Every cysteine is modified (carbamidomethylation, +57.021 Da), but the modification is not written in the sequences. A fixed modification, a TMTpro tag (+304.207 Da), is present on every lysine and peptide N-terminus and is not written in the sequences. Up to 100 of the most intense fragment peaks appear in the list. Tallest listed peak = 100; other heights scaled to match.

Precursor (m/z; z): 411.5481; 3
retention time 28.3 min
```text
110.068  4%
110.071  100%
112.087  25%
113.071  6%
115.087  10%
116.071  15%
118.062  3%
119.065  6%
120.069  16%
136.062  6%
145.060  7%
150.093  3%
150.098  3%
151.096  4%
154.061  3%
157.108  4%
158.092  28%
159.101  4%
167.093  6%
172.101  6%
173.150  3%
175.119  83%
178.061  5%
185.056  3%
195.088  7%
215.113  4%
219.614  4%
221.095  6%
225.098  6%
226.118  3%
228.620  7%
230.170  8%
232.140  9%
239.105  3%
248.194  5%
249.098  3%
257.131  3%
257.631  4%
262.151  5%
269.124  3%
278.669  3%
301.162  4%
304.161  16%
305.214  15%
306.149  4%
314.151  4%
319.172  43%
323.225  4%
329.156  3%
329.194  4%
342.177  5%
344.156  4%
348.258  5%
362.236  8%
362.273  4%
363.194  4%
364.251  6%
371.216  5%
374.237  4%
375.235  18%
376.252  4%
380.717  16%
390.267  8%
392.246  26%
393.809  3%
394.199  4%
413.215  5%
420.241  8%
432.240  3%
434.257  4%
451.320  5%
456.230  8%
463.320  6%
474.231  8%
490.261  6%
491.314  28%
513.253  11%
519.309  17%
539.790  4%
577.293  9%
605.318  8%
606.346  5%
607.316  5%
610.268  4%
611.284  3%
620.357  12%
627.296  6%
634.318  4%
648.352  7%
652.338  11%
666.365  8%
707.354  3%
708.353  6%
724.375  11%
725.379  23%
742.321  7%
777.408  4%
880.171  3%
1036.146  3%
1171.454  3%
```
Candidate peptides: {"SVDNGHSGR": "near certain"}
Modified residues: only the fixed ones
Calculated monoisotopic mass: 1231.6230 Da
Precursor mass error: -0.4 ppm
Matched intensity: 51%
Bond coverage: 8 of 8
Protein: Titin (TTN, Q8WZ42)
Position in protein: 6036-6044
Measured neutral mass: 1231.622 Da
Order not fixed by the main ion series: none
Fragment matches: 110.071 -> imm(H), 175.119 -> y1, 319.172 -> y3, 158.092 -> y1-NH3, 491.314 -> b2, 392.246 -> b1, 112.087 -> imm(R-NH3), 305.214 -> tag ion, 513.253 -> y5, 232.140 -> y2, 456.230 -> y4, 228.620 -> y4++, 195.088 -> int GH, 742.321 -> y7, 145.060 -> int SG, 627.296 -> y6, 463.320 -> a2, 225.098 -> int HS, 364.251 -> a1, 167.093 -> int GH-CO, 606.346 -> b3, 610.268 -> y6-NH3, 219.614 -> y4-H2O++, 314.151 -> y6++, 301.162 -> y3-H2O, 777.408 -> b5, 215.113 -> y2-NH3, 157.108 -> y1-H2O, 257.131 -> y5++

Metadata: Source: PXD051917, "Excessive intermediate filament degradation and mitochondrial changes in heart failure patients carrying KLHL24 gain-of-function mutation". Organism(s): Homo sapiens. Proteolysis was carried out with trypsin. The fragmentation method was HCD, and the measurements were made on Orbitrap Exploris 480.